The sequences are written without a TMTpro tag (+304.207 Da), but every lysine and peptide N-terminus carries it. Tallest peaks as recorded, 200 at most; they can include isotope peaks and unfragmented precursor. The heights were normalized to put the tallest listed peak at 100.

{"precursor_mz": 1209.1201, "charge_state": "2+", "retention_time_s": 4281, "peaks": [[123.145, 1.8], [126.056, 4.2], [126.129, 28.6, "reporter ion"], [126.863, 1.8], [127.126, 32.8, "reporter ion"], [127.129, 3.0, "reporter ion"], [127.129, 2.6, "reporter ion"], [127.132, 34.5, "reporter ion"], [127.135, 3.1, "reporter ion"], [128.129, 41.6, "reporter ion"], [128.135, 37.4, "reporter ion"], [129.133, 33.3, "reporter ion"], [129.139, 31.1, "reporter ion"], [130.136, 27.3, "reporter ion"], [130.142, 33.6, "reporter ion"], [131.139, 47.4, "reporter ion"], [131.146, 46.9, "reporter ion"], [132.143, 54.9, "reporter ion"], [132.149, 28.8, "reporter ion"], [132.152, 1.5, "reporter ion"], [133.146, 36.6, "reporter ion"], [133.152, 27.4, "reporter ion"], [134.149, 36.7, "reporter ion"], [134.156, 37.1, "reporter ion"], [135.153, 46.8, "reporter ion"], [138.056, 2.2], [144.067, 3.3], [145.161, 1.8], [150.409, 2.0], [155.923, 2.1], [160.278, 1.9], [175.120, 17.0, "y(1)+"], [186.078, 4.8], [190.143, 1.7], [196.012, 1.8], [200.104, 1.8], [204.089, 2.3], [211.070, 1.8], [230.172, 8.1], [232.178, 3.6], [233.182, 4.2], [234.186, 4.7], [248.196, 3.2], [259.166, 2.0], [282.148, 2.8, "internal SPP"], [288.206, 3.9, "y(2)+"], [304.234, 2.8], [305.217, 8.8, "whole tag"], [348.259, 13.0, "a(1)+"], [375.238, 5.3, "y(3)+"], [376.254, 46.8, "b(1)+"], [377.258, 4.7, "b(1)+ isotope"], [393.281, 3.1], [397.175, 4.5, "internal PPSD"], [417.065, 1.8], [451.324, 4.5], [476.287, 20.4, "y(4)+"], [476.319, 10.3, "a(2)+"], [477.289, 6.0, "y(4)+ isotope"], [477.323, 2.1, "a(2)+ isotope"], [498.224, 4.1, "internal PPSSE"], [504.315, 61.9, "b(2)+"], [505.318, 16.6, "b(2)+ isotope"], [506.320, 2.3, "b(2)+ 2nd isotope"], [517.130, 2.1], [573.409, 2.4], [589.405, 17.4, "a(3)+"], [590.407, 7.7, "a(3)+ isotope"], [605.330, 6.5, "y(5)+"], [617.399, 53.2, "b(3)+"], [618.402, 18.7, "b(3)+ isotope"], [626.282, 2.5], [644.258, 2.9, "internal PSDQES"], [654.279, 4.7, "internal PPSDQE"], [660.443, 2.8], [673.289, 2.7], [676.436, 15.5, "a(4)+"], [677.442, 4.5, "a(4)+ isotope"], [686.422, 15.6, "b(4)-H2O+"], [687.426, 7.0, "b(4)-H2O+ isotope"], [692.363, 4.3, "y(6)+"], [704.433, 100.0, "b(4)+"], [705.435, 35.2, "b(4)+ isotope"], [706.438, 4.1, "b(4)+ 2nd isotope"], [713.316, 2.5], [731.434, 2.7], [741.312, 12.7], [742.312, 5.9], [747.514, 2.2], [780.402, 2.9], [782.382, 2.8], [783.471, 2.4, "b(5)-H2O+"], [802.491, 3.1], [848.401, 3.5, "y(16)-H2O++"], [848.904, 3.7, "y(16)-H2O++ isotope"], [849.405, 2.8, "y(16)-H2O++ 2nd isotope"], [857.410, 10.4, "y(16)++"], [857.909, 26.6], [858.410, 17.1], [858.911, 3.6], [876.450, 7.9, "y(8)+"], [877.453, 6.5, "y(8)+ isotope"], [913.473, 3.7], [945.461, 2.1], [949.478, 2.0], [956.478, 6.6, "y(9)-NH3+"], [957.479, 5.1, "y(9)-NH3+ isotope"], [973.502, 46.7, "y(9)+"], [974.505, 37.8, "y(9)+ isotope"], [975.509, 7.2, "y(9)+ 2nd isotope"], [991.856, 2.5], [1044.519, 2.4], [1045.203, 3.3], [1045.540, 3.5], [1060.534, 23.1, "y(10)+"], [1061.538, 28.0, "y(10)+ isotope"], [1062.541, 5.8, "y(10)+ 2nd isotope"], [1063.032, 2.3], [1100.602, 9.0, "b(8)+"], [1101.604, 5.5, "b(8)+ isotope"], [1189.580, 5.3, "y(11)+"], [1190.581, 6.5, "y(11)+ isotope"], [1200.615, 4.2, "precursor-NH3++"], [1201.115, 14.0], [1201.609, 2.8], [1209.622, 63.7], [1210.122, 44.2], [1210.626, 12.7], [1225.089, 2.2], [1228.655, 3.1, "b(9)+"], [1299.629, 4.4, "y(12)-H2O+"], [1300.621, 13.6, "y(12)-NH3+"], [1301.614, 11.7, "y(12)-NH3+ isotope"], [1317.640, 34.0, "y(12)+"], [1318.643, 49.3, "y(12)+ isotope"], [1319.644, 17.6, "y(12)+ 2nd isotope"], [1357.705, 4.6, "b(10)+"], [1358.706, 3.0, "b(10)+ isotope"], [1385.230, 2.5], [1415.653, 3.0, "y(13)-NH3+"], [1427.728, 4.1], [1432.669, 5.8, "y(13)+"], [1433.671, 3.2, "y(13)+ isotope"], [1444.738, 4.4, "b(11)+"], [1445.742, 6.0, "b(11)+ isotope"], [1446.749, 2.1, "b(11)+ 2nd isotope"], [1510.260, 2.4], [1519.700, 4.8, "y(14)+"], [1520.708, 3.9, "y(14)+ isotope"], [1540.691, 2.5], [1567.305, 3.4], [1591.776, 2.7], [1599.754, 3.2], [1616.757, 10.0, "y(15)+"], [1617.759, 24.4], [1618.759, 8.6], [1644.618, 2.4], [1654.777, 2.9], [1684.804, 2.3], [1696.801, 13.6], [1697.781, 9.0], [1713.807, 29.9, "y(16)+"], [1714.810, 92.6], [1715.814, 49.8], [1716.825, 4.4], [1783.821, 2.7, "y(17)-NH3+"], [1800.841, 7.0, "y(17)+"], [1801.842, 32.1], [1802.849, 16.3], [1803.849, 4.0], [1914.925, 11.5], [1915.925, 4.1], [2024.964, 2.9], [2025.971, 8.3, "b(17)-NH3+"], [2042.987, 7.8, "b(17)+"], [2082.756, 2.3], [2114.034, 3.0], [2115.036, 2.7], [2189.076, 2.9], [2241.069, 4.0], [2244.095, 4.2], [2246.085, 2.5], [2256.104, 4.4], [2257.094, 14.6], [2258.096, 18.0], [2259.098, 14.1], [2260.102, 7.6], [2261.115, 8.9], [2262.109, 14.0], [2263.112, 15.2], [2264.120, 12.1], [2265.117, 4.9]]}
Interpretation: AQLSPPSDQESPPSSETSIR
ID confidence: high, 99%
Bond coverage: 18 of 19 | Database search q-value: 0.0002 | Organism: Mus musculus | Observed mass: 2416.226 Da | Stretches of unproven order: P13-S14

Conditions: Source species: Mus musculus. Sample details: run type: fraction series; material: cerebellum; fraction: 42. The proteins underwent trypsin digestion. Fragmentation was carried out by HCD, with Orbitrap Exploris 480 as the instrument.